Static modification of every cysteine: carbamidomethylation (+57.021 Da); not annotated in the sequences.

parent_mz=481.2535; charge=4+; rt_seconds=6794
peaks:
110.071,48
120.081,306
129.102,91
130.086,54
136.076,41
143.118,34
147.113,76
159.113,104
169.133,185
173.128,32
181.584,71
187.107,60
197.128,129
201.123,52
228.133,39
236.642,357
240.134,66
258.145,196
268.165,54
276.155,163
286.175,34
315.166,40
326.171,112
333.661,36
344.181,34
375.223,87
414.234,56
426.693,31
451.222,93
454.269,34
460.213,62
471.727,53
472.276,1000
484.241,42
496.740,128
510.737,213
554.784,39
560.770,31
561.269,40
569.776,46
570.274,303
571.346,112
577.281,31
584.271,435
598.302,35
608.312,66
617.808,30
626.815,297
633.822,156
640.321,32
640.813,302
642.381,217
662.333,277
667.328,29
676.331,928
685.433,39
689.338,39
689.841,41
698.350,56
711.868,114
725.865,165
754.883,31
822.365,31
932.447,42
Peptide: not identified

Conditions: Sample species: Homo sapiens. Cleaved with trypsin. For these measurements the instrument was Orbitrap Eclipse and fragmentation was done by HCD.